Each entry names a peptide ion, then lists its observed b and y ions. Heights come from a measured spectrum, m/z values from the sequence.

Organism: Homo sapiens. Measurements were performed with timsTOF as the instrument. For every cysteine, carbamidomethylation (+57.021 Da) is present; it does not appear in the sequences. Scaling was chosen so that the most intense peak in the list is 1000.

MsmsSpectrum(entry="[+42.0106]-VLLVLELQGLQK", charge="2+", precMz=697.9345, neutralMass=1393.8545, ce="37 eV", mzs=[255.170,368.254,388.255,445.277,467.323,573.336,580.407,686.420,709.449,815.462,928.546,950.592,1027.615,1140.699,1253.783], intensities=[291,255,461,455,388,558,327,249,279,836,606,230,806,1000,212], assignment=["b2","b3","y3","y4","b4","y5","b5","y6","b6","y7","y8","b8","y9","y10","y11"])

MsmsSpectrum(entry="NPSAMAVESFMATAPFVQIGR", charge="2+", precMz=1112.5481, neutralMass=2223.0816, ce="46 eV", mzs=[232.140,345.224,370.172,473.283,501.213,572.250,572.352,671.318,719.420,800.361,816.473,887.393,887.510,988.557,1034.461,1059.595,1165.502,1190.635,1236.539,1337.586,1337.703,1408.624,1424.735,1553.778,1652.745,1652.846], intensities=[182,117,206,217,272,301,79,531,155,510,1000,119,229,221,125,182,244,102,55,159,191,168,142,174,98,70], assignment=["y2","y3","b4","y4","b5","b6","y5","b7","y6","b8","y7","b9","y8","y9","b10","y10","b11","y11","b12","b13","y12","b14","y13","y14","b16","y15"])

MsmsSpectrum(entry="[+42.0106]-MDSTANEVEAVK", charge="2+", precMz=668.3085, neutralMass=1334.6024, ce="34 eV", mzs=[289.085,376.117,446.261,477.165,545.329,548.202,662.245,674.372,788.415,791.288,859.452,890.356,960.500,1019.399,1047.532,1090.436,1162.559], intensities=[714,850,1000,421,779,614,657,521,936,329,664,529,307,650,229,393,479], assignment=["b2","b3","y4","b4","y5","b5","b6","y6","y7","b7","y8","b8","y9","b9","y10","b10","y11"])

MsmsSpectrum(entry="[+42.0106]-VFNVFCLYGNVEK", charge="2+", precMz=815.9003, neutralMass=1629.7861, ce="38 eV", mzs=[276.155,289.155,403.198,489.267,502.266,546.288,649.334,709.352,809.365,822.436,922.449,982.466,1085.512,1129.535,1228.603,1342.646,1489.714], intensities=[716,426,922,555,606,632,723,374,400,1000,290,187,232,432,239,374,194], assignment=["y2","b2","b3","y4","b4","y5","b5","y6","b6","y7","b7","y8","b8","y9","y10","y11","y12"])

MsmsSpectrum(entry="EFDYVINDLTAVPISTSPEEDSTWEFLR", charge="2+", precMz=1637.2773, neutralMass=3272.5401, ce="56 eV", mzs=[564.314,654.277,767.361,881.404,938.473,996.431,1109.515,1210.563,1281.600,1380.668,1495.670,1683.750], intensities=[880,440,800,270,910,760,1000,690,450,810,560,440], assignment=["y4","b5","b6","b7","y7","b8","b9","b10","b11","b12","y12","y14"])

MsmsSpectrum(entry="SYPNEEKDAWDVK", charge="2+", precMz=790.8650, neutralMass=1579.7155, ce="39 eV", mzs=[246.181,348.155,361.208,618.325,861.446,963.405,990.489,1034.443,1233.575,1330.627,1335.549], intensities=[938,604,688,1000,344,344,760,583,469,708,646], assignment=["y2","b3","y3","y5","y7","b8","y8","b9","y10","y11","b11"])